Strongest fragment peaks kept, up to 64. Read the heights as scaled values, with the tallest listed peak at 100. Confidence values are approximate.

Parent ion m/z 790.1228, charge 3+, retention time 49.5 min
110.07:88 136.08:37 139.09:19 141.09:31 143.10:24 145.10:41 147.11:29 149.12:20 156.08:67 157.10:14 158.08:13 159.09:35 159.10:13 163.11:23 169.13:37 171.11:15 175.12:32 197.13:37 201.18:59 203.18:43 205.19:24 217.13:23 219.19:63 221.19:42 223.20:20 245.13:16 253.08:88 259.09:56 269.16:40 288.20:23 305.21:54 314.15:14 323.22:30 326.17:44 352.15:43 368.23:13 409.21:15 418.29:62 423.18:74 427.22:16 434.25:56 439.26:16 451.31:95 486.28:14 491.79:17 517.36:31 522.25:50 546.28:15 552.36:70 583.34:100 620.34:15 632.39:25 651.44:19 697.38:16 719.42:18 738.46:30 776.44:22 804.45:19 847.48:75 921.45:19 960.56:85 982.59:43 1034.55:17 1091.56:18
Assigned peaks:
451.31: y1 +K(itraq8)
552.36: y2 +T
651.44: y3 +V
738.46: y4 +S
982.59: y6 +PF
491.79: y6++
418.29: b1 +(itraq8)-I
517.36: b2 +V
632.39: b3 +D
719.42: b4 +S
776.44: b5 +G
847.48: b6 +A
960.56: b7 +I
326.17: internal PVE
427.22: internal PVET
Peptide: (itraq8)-IVDSGAIPVETPFSVTK(itraq8)
Match probability: 99%
Other candidates: none
Share of listed intensity explained: 28%
Cleavages seen: 12 of 16
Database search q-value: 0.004
Organism: Penaeus vannamei
Precursor neutral mass: 2367.347 Da
Residues whose order the peaks leave open: P8-T11, P12-F13

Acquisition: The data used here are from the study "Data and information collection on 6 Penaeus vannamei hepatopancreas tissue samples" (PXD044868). Sampled organism(s): Penaeus vannamei. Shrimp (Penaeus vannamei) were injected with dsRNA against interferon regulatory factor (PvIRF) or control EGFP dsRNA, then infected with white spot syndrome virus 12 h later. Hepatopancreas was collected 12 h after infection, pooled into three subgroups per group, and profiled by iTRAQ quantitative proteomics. The sample: material: hepatopancreas; treatment: white spot syndrome virus infection; time: 12 h post infection. Digestion protease: trypsin. Acquired on Q Exactive HF.